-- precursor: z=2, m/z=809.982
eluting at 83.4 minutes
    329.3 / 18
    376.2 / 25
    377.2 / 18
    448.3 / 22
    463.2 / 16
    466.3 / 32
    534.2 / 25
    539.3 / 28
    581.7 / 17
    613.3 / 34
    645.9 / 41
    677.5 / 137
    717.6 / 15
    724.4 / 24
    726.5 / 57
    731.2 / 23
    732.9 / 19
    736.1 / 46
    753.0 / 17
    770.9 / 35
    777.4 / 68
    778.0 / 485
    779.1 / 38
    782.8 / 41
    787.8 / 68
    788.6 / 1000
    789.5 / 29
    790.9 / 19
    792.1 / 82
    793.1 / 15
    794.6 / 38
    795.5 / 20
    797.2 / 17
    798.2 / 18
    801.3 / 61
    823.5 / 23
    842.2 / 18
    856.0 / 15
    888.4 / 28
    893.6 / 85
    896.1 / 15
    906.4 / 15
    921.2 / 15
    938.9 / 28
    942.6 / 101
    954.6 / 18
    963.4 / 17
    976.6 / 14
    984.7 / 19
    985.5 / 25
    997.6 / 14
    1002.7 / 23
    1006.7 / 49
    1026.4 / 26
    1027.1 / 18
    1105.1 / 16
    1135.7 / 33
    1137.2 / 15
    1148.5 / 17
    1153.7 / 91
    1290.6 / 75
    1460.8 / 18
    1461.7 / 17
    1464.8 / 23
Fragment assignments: 376.2 -> y1+ +K[TMT6plex], 677.5 -> y4+ +TLS, 893.6 -> y6+ +TD, 1006.7 -> y7+ +I, 1153.7 -> y8+ +F, 1290.6 -> y9+ +H, 645.9 -> y9++, 466.3 -> b2+ +[TMT6plex]-VH, 613.3 -> b3+ +F, 726.5 -> b4+ +I, 942.6 -> b6+ +TD, 1135.7 -> y8-H2O+, 448.3 -> b2-H2O+
Best hit: [TMT6plex]-VHFITDTLSK[TMT6plex], 99%
Modified residues: a TMT 6/10/11-plex tag on the N-terminus and a TMT 6/10/11-plex tag on K10
Calculated mass: 1617.9496 Da
Explained intensity: 22%
From protein: DNA polymerase beta (POLB, P06746)
Protein positions: 221-230
Species: Homo sapiens
Residues the ladder does not order: T5-D6, T7-S9

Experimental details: Sample species: Homo sapiens. Recorded for this sample: fraction: 5. The peptides come from proteins digested with trypsin. Fragmentation by CID; spectra measured on Orbitrap Fusion Lumos. Expect fragment mass errors of up to 0.5 m/z.